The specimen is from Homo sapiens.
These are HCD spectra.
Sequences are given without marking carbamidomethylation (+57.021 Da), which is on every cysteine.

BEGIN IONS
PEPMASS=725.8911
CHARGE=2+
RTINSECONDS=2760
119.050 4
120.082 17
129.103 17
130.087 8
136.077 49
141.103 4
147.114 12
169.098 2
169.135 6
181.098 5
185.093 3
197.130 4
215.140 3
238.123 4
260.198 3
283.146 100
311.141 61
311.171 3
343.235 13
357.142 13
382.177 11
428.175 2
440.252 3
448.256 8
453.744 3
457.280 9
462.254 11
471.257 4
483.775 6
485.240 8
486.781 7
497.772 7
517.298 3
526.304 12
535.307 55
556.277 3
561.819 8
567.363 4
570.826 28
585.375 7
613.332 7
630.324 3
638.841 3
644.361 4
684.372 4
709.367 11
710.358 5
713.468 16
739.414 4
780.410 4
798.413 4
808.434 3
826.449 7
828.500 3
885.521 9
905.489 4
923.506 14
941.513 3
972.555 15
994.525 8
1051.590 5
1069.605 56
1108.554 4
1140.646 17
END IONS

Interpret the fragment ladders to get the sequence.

The 2+ precursor at m/z 725.8911 corresponds to a neutral mass of 1449.768 Da.

y-ion series, C-terminus onward, starting at 19.018 (water plus a proton):
y1 147.114: +128.096 = K
y3 343.235: +196.121 = a gap, perhaps P + V
y4 457.280: +114.045 = N
y5 585.375: +128.095 = K
y6 713.468: +128.093 = K
y7 828.500: +115.032 = D
y8 885.521: +57.021 = G
y9 972.555: +87.034 = S
y10 1069.605: +97.050 = P
y11 1140.646: +71.041 = A
Delta (MH+ - last y): 310.13 = a gap, perhaps F + Y

b series | from N-terminus | start H+ (1.007):
b2 311.141: +310.134 = a gap, perhaps F + Y
b3 382.177: +71.036 = A
b? 1108.554: +726.377 = a gap, not read here
The last b ion falls 324.21 short of MH+ minus water, which corresponds to a gap, not read here

These steps get as far as {310.134}APSGDKKN{196.121}K, leaving the gaps open.

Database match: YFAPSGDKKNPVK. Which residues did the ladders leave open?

- YF: calculated 310.132, observed 310.134
- PV: calculated 196.121, observed 196.121
Its calculated mass is 1449.762 Da, and the precursor gives 1449.768.

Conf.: secure, 99%
Fragment annotation:
| m/z | ion |
|---|---|
| 147.114 | y1 |
| 343.235 | y3 |
| 457.280 | y4 |
| 585.375 | y5 |
| 713.468 | y6 |
| 828.500 | y7 |
| 885.521 | y8 |
| 972.555 | y9 |
| 486.781 | y9(2+) |
| 1069.605 | y10 |
| 535.307 | y10(2+) |
| 1140.646 | y11 |
| 570.826 | y11(2+) |
| 644.361 | y12(2+) |
| 311.141 | b2 |
| 382.177 | b3 |
| 1108.554 | b10 |
| 129.103 | y1-H2O |
| 130.087 | y1-NH3 |
| 440.252 | y4-NH3 |
| 1051.590 | y10-H2O |
| 526.304 | y10-H2O(2+) |
| 561.819 | y11-H2O(2+) |
| 283.146 | a2 |
| 141.103 | int AP-CO |
| 169.098 | int AP |
| 169.135 | int PV-CO |
| 185.093 | int PS |
| 197.130 | int PV |
| 311.171 | int NPV |
| 357.142 | int PSGD |
| 485.240 | int PSGDK |
| 613.332 | int PSGDKK |
| 120.082 | imm F |
| 136.077 | imm Y |